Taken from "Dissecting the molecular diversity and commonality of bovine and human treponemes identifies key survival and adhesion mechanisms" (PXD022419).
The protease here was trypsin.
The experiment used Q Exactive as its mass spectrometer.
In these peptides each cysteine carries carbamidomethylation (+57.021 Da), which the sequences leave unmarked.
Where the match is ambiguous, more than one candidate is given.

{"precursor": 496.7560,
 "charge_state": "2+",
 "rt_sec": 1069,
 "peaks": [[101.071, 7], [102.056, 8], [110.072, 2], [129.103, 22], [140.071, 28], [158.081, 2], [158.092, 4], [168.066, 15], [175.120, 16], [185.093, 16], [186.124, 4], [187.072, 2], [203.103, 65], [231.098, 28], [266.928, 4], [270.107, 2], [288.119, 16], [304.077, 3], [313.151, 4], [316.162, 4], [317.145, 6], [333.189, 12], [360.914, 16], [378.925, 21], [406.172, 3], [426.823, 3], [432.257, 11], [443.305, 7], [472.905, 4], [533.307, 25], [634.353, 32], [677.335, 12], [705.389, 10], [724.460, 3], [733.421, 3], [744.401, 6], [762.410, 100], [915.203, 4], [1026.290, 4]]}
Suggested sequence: TEGATTVGTR 0.99
Mods: none
Formula: C39H69N13O17
Calculated monoisotopic mass: 991.4934 Da
Bond coverage: 7 of 9
Protein: Uncharacterized protein (HMPREF9195_00429, A0AA87NTM1)
Location: 1036-1045
Neutral mass: 991.497 Da
Order not shown by the fragments: T1-E2, G8-T9
Matched peaks: 102.056 [E immonium], 158.092 [y1-NH3], 175.120 [y1], 187.072 [internal EG], 203.103 [a2], 231.098 [b2], 270.107 [b3-H2O], 288.119 [b3], 316.162 [y3-NH3], 333.189 [y3], 432.257 [y4], 533.307 [y5], 634.353 [y6], 705.389 [y7], 744.401 [y8-H2O], 762.410 [y8]